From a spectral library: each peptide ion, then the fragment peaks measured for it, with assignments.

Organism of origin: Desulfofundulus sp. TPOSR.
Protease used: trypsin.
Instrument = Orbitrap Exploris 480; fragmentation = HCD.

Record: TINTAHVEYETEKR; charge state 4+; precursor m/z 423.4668
1053.530=13 y8,954.458=16 y7,825.414=13 y6,815.370=3,738.859=10 y12++,
730.349=4 y12-NH3++,686.834=5,681.841=9 y11++,677.819=5,662.353=11 y5,
652.309=8,645.378=50,644.374=22,631.316=18 y10++,595.796=27 y9++,
533.304=27 y4,532.294=19,531.289=15,527.266=7 y8++,492.910=16 y12+++,
487.236=19,486.907=9,481.560=8,481.229=3,477.733=4 y7++,
475.554=4,468.724=4 y7-H2O++,466.889=3,458.559=5,454.898=5 y11+++,
452.554=8,452.220=7,443.543=9,432.257=8 y3,421.212=6 y10+++,
415.213=3,413.209=5 y6++,397.533=8 y9+++,396.201=3,323.190=3,
310.152=5 int(TAH),303.215=12 y2,267.157=8 y4++,216.099=6 int(NT),215.139=10 b2,
209.104=8 int(AH),201.124=23,197.130=4 b2-H2O,188.104=7 int(NT-CO),187.166=4,
187.145=100 a2,175.120=11 y1,173.129=39,171.077=3,169.135=8,
143.119=6,143.082=4,142.124=5,136.076=18 imm Y,129.103=11,
120.081=7,110.072=14 imm H,102.055=14 imm E,101.071=16
Confidence: 99%

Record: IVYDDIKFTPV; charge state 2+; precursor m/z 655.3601
1271.601=7,1196.632=5 y10,1134.546=10,1133.543=7,1097.560=23 y9,
1095.582=8 b9,1079.549=5 y9-H2O,1026.615=6,982.502=6,970.477=4,
934.481=8 y8,913.530=18,883.423=42,865.406=10,855.970=4,
855.452=13,819.457=5 y7,800.449=80,798.927=14,783.388=7,
782.373=15,764.364=6,742.385=8,720.351=12,719.360=5 b6,
704.430=7 y6,685.841=4,636.307=13,635.811=6,635.309=5,
606.285=7 b5,605.332=8,603.331=5,602.994=14,591.351=12 y5,
507.209=10 int(YDDI),479.214=10,437.314=5,400.728=12,399.227=15,
394.126=18 int(YDD),377.221=6 int(KFT),371.233=4,357.254=8,324.232=5,
316.189=4 y3,286.141=23,276.158=6,258.148=7,233.165=10,
227.177=6,215.140=66 y2,213.161=43 b2,211.145=18,185.166=100 a2,
183.150=21,175.120=6,157.098=18,147.114=12,136.076=30 imm Y,
130.087=6,129.103=52,120.081=26 imm F,110.072=15
Confidence: 99%

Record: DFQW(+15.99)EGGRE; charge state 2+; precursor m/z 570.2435
1067.552=6,1034.433=5,954.455=8,877.383=41 y7,873.457=3,
863.452=3,860.355=37 y7-NH3,859.379=6 y7-H2O,842.347=2,825.416=6,
754.374=7,753.384=3,749.499=3,749.324=100 y6,732.306=4,
731.317=6 y6-H2O,714.299=3,713.305=4,620.282=4,602.273=3,
593.236=5 b4,590.311=6,572.318=9,561.304=4,547.249=67 y5,
534.282=4,530.233=3,529.237=14 y5-H2O,443.162=3,439.197=3 y7++,
430.190=48 y7-H2O++,418.206=63 y4,391.162=11 b3,366.160=4 y6-H2O++,365.669=4,
361.185=6 y3,332.125=4 int(W(+15.99)E),331.142=3 int(QW(+15.99)),314.115=19 int(W(+15.99)E-H2O),304.128=2 int(W(+15.99)E-CO),
289.163=3,286.119=14,280.130=8,276.136=4 int(FQ),263.104=21 b2,
245.094=5 b2-H2O,235.109=90 a2,217.099=3,197.129=2,185.128=6,
175.120=5,175.087=12,173.129=3,165.103=3,157.135=5,
147.113=5,143.118=3,136.076=6,130.066=4,129.103=20,
120.081=19 imm F,110.072=3,102.055=5 imm E,101.071=32 imm Q
Confidence: 90%

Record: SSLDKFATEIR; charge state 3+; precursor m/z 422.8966
979.521=8 y8,967.510=10,866.457=24,864.505=11 y7,790.429=7,
738.388=7,736.400=71 y6,710.367=20,701.373=6,700.401=14,
590.827=8,589.332=52 y5,581.323=14 y10-H2O++,571.321=11 y5-H2O,569.337=7,
555.235=9,546.810=13 y9++,546.312=6,533.792=12,519.792=9,
518.295=23 y4,490.270=19 y8++,489.307=9,484.257=20,481.260=8 y8-H2O++,
456.258=23,453.226=7,445.349=5,433.739=9,432.753=16 y7++,
417.246=9 y3,357.217=6 int(LDK),315.638=6,295.167=10 y5++,292.169=10,
288.205=33 y2,275.142=8,247.147=6,244.130=10 int(DK),242.150=6,
226.120=12,209.093=8,207.114=8,201.125=23 int(SL),183.114=11 int(SL-H2O),
175.119=25 y1,175.072=20 b2,173.129=69 int(SL-CO),161.072=5,158.094=5 y1-NH3,
147.077=39 a2,136.076=19,130.088=6,129.103=100,129.067=14,
120.081=27 imm F,115.088=7,102.056=19 imm E,101.072=7
Confidence: 99%